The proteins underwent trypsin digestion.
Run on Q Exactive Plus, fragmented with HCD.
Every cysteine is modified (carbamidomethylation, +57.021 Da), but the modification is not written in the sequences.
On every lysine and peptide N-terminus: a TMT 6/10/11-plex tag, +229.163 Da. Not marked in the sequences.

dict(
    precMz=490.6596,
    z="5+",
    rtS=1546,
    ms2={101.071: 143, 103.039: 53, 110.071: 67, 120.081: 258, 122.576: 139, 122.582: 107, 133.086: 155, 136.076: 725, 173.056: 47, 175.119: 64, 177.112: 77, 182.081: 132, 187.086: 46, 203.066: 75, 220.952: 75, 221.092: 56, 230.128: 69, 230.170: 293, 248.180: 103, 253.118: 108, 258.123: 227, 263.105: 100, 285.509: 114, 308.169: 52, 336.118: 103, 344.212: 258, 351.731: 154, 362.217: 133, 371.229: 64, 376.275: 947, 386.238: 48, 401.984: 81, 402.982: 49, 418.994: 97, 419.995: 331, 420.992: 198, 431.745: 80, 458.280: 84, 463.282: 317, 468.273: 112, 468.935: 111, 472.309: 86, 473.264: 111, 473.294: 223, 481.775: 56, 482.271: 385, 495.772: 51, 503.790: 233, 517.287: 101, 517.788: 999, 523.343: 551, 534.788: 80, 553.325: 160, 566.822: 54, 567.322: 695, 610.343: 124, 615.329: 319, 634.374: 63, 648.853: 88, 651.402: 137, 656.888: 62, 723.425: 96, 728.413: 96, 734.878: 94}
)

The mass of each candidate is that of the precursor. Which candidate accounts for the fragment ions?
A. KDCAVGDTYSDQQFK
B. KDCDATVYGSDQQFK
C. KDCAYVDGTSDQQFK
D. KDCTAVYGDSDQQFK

D, sequence KDCTAVYGDSDQQFK. Matching the b and y ions to the spectrum gives 6 for A, 6 for B, 6 for C and 10 for D.

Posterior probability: 99%
Peaks accounted for: Q immonium = 101.071, F immonium = 120.081, Y immonium = 136.076, int. GD = 173.056, int. DS = 203.066, int. YG = 221.092, cleaved tag = 230.170, int. YGD = 336.118, b2++ = 351.731, y1 = 376.275, b3++ = 431.745, b4-H2O++ = 473.264, b4++ = 482.271, b5++ = 517.788, y2 = 523.343, b6++ = 567.322, y3-NH3 = 634.374, b7++ = 648.853, y3 = 651.402, b9++ = 734.878